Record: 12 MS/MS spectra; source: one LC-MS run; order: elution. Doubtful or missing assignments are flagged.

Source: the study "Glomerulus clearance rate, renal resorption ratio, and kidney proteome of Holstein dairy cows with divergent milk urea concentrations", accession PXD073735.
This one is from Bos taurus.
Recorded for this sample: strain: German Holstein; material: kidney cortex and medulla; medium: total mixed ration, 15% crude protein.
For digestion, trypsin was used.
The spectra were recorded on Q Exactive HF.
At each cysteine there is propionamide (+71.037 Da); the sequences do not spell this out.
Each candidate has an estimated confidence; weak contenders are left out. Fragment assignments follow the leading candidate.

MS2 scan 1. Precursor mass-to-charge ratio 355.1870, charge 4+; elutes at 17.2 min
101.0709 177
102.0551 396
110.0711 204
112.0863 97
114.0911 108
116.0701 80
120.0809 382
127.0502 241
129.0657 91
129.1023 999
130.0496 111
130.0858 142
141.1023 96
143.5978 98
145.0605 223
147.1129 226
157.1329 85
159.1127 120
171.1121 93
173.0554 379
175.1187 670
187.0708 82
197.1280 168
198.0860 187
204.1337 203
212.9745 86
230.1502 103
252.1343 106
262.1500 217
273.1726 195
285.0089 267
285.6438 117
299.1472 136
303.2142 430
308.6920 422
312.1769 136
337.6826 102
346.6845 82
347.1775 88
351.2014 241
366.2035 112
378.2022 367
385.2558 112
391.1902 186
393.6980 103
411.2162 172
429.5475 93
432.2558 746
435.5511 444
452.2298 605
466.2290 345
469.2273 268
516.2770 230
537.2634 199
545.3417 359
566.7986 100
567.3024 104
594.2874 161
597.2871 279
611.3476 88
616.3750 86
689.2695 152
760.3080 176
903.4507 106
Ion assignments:
| m/z | ion |
|---|---|
| 175.1187 | y1+ |
| 303.2142 | y2+ |
| 432.2558 | y3+ |
| 545.3417 | y4+ |
| 273.1726 | y4++ |
| 616.3750 | y5+ |
| 308.6920 | y5++ |
| 366.2035 | y6++ |
| 903.4507 | y8+ |
| 452.2298 | y8++ |
| 516.2770 | y9++ |
| 566.7986 | y10++ |
| 378.2022 | y10+++ |
| 435.5511 | y12+++ |
| 171.1121 | b2+ |
| 143.5978 | y2-NH3++ |
| 102.0551 | imm. E |
| 112.0863 | imm. R-NH3 |
| 567.3024 | y10++ iso1 |
ID: IGN[Deamidated]TKGDDALEKR (fairly confident, 95%)
Molecular formula: C58H100N18O23
Source protein: Phosphoserine aminotransferase (PSAT1, A0A3S5ZPF7)
Measured neutral mass: 1416.719 Da

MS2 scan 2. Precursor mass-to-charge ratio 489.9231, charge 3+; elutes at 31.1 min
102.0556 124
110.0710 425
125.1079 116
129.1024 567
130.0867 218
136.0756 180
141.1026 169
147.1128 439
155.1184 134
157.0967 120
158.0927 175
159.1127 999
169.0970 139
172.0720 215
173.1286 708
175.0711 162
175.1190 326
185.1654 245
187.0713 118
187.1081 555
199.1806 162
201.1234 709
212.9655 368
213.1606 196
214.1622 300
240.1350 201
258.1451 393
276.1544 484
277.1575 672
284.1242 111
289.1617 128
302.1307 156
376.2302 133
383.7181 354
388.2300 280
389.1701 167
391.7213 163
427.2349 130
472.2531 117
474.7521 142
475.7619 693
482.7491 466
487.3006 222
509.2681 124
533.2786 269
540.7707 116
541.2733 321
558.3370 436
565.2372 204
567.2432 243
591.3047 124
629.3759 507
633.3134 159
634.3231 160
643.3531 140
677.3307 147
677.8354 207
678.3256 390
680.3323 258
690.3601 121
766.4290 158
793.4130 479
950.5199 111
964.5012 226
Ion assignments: -
ID: not identified
Measured neutral mass: 1466.747 Da

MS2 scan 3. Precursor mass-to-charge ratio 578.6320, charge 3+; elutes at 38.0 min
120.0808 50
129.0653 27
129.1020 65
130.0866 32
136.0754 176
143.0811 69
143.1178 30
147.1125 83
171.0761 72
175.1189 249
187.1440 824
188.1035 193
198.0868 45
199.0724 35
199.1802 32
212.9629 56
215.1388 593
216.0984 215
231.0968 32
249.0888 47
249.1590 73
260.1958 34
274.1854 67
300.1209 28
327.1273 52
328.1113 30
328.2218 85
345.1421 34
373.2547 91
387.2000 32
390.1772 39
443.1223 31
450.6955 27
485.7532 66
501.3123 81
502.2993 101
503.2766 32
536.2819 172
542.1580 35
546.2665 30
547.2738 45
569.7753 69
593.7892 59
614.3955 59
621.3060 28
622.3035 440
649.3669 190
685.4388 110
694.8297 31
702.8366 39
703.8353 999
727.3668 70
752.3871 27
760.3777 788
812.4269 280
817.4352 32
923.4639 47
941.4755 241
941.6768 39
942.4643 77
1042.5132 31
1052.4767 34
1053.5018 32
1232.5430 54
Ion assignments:
| m/z | ion |
|---|---|
| 175.1189 | y1+ |
| 387.2000 | y3+ |
| 727.3668 | y7+ |
| 485.7532 | y9++ |
| 536.2819 | y10++ |
| 593.7892 | y11++ |
| 622.3035 | y12++ |
| 703.8353 | y13++ |
| 760.3777 | y14++ |
| 215.1388 | b2+ |
| 328.2218 | b3+ |
| 694.8297 | y13-H2O++ |
| 187.1440 | a2+ |
| 136.0754 | imm. Y |
ID: TIIYGS[Formyl]TSRPSGVPDR (fairly confident, 90%)
Molecular formula: C74H120N22O26
Source protein: Ig lamda chain variable region (A0A6B9SE37)
Measured neutral mass: 1732.874 Da

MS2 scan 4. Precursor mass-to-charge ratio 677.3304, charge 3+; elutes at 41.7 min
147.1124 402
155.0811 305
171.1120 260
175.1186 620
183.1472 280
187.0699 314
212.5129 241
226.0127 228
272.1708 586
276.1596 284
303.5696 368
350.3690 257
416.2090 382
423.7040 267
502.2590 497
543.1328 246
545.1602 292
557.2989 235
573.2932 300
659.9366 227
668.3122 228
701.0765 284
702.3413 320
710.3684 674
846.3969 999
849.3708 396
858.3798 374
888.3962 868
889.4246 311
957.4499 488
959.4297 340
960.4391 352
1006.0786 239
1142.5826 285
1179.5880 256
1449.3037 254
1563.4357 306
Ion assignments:
| m/z | ion |
|---|---|
| 175.1186 | y1+ |
| 502.2590 | y4+ |
| 573.2932 | y5+ |
| 702.3413 | y6+ |
| 888.3962 | y8+ |
| 959.4297 | y9+ |
| 858.3798 | b8+ |
| 957.4499 | b9+ |
| 960.4391 | y9+ iso1 |
ID: AEAEKAEEVLAGEEAPTER picked at isotope +1 (fairly confident, 90%)
Molecular formula: C84H137N23O35
Measured neutral mass: 2028.969 Da (M+1 peak)

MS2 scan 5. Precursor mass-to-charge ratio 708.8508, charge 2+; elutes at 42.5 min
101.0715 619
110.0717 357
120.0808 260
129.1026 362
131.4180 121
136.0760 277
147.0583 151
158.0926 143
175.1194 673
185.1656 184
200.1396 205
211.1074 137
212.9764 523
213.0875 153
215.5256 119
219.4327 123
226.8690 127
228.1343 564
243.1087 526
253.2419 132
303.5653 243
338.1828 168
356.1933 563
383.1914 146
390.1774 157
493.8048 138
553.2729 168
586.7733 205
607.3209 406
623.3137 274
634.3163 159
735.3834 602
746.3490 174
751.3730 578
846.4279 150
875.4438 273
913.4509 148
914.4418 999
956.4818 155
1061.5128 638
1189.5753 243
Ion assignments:
| m/z | ion |
|---|---|
| 175.1194 | y1+ |
| 338.1828 | y2+ |
| 623.3137 | y5+ |
| 751.3730 | y7+ |
| 914.4418 | y8+ |
| 1061.5128 | y9+ |
| 1189.5753 | y10+ |
| 228.1343 | b2+ |
| 356.1933 | b3+ |
| 158.0926 | y1-NH3+ |
| 586.7733 | y10-NH3++ |
| 211.1074 | b2-NH3+ |
| 200.1396 | a2+ |
| 243.1087 | int NQ |
| 390.1774 | int NQF |
| 101.0715 | imm. Q |
| 120.0808 | imm. F |
| 136.0760 | imm. Y |
ID: INQFYGAP[Oxidation]TAYR (tentative, 55%)
Measured neutral mass: 1415.687 Da

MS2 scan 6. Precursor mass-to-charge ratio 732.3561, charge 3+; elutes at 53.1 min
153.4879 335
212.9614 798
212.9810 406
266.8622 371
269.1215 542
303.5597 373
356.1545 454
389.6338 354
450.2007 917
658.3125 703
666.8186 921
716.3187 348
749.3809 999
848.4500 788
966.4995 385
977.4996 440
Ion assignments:
| m/z | ion |
|---|---|
| 450.2007 | y3+ |
| 749.3809 | y6+ |
| 848.4500 | y7+ |
| 977.4996 | y8+ |
| 666.8186 | y12++ |
| 658.3125 | y12-NH3++ |
| 716.3187 | b7-NH3+ |
| 269.1215 | int PGN |
| 356.1545 | int PGNS |
ID: M[Oxidation]TANSVLEPGNSEVSLVCEK picked at isotope +1 (fairly confident, 85%)
Molecular formula: C90H152N24O35S2
Source protein: RNA-binding protein RO60 (RO60, F1MIZ7)
Measured neutral mass: 2194.046 Da (M+1 peak)

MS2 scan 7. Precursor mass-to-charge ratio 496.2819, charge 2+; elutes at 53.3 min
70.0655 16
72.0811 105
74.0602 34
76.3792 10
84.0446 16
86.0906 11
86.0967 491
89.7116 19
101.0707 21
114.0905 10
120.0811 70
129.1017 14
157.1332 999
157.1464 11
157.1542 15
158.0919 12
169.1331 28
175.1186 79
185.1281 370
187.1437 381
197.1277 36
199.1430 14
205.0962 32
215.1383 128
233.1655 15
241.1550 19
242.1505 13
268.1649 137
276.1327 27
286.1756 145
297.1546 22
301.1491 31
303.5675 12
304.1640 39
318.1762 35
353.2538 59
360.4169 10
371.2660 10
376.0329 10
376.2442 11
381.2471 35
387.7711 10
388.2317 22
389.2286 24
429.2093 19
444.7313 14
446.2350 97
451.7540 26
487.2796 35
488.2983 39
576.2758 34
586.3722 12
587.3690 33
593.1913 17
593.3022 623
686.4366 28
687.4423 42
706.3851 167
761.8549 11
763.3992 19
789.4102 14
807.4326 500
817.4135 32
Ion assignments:
| m/z | ion |
|---|---|
| 175.1186 | y1+ |
| 318.1762 | y2+ |
| 446.2350 | y3+ |
| 593.3022 | y4+ |
| 297.1546 | y4++ |
| 706.3851 | y5+ |
| 807.4326 | y6+ |
| 185.1281 | b2+ |
| 286.1756 | b3+ |
| 158.0919 | y1-NH3+ |
| 301.1491 | y2-NH3+ |
| 429.2093 | y3-NH3+ |
| 576.2758 | y4-NH3+ |
| 451.7540 | y7-H2O++ |
| 268.1649 | b3-H2O+ |
| 381.2471 | b4-H2O+ |
| 157.1332 | a2+ |
| 487.2796 | precursor-H2O++ |
| 187.1437 | int IT-CO |
| 197.1277 | int IT-H2O |
| 215.1383 | int IT |
| 276.1327 | int FQ |
| 74.0602 | imm. T |
| 84.0446 | imm. Q-NH3 |
| 86.0967 | imm. L/I |
| 101.0707 | imm. Q |
| 120.0811 | imm. F |
ID: AITIFQE[Methyl]R (fairly confident, 90%)
Molecular formula: C45H74N12O13
Measured neutral mass: 990.549 Da

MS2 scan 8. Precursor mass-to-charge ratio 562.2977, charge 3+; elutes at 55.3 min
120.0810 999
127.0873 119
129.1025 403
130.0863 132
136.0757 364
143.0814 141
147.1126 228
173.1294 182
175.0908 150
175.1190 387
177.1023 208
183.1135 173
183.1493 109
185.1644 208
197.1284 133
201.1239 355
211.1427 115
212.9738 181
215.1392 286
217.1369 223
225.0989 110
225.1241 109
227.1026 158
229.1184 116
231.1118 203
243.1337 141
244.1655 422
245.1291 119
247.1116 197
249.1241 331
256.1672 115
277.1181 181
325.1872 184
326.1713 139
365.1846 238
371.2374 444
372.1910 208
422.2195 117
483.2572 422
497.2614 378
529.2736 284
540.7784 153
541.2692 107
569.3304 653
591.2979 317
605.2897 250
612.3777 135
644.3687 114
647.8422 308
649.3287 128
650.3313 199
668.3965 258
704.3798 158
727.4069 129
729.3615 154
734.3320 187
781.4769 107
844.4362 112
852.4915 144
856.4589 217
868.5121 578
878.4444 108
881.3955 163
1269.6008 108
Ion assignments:
| m/z | ion |
|---|---|
| 175.1190 | y1+ |
| 371.2374 | y3+ |
| 612.3777 | y5+ |
| 727.4069 | y6+ |
| 856.4589 | y7+ |
| 497.2614 | y8++ |
| 540.7784 | y9++ |
| 591.2979 | y10++ |
| 647.8422 | y11++ |
| 704.3798 | y12++ |
| 277.1181 | b2+ |
| 372.1910 | b3-H2O+ |
| 249.1241 | a2+ |
| 325.1872 | int QPV |
| 120.0810 | imm. F |
ID: EFLLTSHEDLQPVR picked at isotope +1 (confident, 99%)
Molecular formula: C75H118N20O24
Source protein: Importin 4 (IPO4, A0A3Q1N3C7)
Measured neutral mass: 1683.871 Da (M+1 peak)

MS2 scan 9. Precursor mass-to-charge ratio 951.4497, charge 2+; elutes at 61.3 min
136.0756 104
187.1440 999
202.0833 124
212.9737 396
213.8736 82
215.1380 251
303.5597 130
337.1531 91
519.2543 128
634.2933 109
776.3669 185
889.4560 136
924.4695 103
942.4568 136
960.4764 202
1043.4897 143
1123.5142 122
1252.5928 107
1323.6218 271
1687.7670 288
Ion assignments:
| m/z | ion |
|---|---|
| 519.2543 | y4+ |
| 634.2933 | y5+ |
| 776.3669 | y7+ |
| 889.4560 | y8+ |
| 960.4764 | y9+ |
| 1252.5928 | y11+ |
| 1323.6218 | y12+ |
| 1687.7670 | y16+ |
| 215.1380 | b2+ |
| 187.1440 | a2+ |
| 942.4568 | precursor-H2O++ |
| 202.0833 | int SGG |
| 136.0756 | imm. Y |
ID: TISGGYAEYALAADHTVY (fairly confident, 90%)
Molecular formula: C86H124N20O29
Source protein: Zeta-crystallin (CRYZ, O97764)
Measured neutral mass: 1900.885 Da
Cleavage: one end was not made by the enzyme

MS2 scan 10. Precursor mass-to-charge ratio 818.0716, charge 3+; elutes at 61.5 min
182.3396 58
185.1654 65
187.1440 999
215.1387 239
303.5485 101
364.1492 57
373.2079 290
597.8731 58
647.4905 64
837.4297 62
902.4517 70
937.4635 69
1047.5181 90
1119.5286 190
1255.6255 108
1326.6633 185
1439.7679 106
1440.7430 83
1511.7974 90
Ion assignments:
| m/z | ion |
|---|---|
| 373.2079 | y3+ |
| 1255.6255 | y11+ |
| 1326.6633 | y12+ |
| 1439.7679 | y13+ |
| 837.4297 | y15++ |
| 937.4635 | y17++ |
| 1047.5181 | y19++ |
| 1119.5286 | y21++ |
| 215.1387 | b2+ |
| 187.1440 | a2+ |
| 364.1492 | int YAE |
ID: TISGGYAEYALAAD[Dehydrated]HTVYTLPEK (doubtful, 15%); alternatively TISGGYAEYALAADHT[Dehydrated]VYTLPEK (doubtful, 10%); alternatively TISGGYAEYALAADHTVYT[Dehydrated]LPEK (doubtful, 10%)
These differ only in where the modification sits.
Measured neutral mass: 2451.193 Da

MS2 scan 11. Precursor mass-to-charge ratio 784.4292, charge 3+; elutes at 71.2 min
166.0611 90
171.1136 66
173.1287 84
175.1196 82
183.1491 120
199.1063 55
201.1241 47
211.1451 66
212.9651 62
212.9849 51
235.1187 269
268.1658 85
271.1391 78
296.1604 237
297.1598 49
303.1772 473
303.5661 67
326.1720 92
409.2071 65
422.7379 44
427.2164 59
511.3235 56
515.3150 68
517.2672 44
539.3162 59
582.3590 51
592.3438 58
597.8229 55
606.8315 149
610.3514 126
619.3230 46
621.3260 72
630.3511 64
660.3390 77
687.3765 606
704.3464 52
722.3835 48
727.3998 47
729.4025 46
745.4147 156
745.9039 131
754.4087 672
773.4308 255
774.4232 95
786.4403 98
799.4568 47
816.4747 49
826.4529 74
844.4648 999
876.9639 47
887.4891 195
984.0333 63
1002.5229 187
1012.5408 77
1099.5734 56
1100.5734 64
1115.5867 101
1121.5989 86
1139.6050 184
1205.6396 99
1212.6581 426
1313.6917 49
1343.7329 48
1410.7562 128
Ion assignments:
| m/z | ion |
|---|---|
| 175.1196 | y1+ |
| 303.1772 | y2+ |
| 517.2672 | y4+ |
| 630.3511 | y5+ |
| 687.3765 | y6+ |
| 786.4403 | y7+ |
| 887.4891 | y8+ |
| 1002.5229 | y9+ |
| 1115.5867 | y10+ |
| 1212.6581 | y11+ |
| 606.8315 | y11++ |
| 1313.6917 | y12+ |
| 1410.7562 | y13+ |
| 754.4087 | y14++ |
| 235.1187 | b2+ |
| 660.3390 | b7+ |
| 773.4308 | b8+ |
| 844.4648 | b9+ |
| 422.7379 | b9++ |
| 1139.6050 | b12+ |
| 597.8229 | y11-H2O++ |
| 745.4147 | y14-H2O++ |
| 745.9039 | y14-NH3++ |
| 826.4529 | b9-H2O+ |
| 1121.5989 | b12-H2O+ |
| 774.4232 | b16-H2O++ |
| 816.4747 | a9+ |
| 171.1136 | int GL |
| 173.1287 | int TV-CO |
| 183.1491 | int PL-CO |
| 199.1063 | int PT |
| 201.1241 | int TV |
| 211.1451 | int PL |
| 296.1604 | int PPT |
| 326.1720 | int PLD |
| 427.2164 | int TPLD |
| 539.3162 | int PLTGGL |
| 621.3260 | int PPTPLD |
ID: PHPLTGGLAPPTPLDTVGLVDQR (leaning, 75%)
Measured neutral mass: 2350.266 Da

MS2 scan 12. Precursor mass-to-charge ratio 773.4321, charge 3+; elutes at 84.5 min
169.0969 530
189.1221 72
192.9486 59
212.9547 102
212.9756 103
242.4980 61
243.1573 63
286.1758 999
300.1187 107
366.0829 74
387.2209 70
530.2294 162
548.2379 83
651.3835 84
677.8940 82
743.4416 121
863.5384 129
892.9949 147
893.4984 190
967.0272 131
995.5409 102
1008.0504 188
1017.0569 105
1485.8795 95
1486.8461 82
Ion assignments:
| m/z | ion |
|---|---|
| 189.1221 | y2+ |
| 286.1758 | y3+ |
| 387.2209 | y4+ |
| 651.3835 | b6+ |
| 863.5384 | b8+ |
| 1485.8795 | b14+ |
| 743.4416 | b14++ |
| 892.9949 | b17++ |
| 1017.0569 | b19++ |
| 677.8940 | b13-H2O++ |
| 1008.0504 | b19-H2O++ |
| 169.0969 | int PA |
| 300.1187 | int PSD |
| 548.2379 | int PSDFT |
| 893.4984 | b17++ iso1 |
ID: LLSHSLLVTLASHLPSDFTPAV (fairly confident, 90%)
Molecular formula: C107H172N26O31
Measured neutral mass: 2317.274 Da
Cleavage: one end was not made by the enzyme